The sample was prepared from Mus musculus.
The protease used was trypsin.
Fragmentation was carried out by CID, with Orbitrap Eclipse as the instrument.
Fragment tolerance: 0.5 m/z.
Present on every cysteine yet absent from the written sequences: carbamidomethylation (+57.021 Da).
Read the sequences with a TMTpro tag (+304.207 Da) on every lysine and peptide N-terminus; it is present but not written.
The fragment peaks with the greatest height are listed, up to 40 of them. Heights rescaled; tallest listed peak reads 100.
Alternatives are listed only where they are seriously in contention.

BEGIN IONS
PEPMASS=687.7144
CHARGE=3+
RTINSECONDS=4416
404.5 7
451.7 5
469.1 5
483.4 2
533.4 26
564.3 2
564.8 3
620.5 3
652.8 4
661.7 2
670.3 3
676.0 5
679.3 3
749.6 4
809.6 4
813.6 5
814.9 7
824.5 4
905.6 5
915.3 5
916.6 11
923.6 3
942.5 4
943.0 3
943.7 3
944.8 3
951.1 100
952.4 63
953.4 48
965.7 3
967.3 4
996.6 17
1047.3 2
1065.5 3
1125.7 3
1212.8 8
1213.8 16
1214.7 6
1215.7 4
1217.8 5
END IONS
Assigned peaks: 533.4 [y6++] | 676.0 [y9++ +LGD] | 749.6 [y10++ +F] | 813.6 [y11++ +Q] | 564.3 [b2 +MQ] | 824.5 [b4 +FL] | 996.6 [b6 +GD] | 1125.7 [b7 +E]
Candidates, best first:
* MQFLGDEETVRK - 0.99
Share of listed intensity explained: 16% | Bonds covered: 6 of 11 | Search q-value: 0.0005 | Precursor neutral mass: 2060.121 Da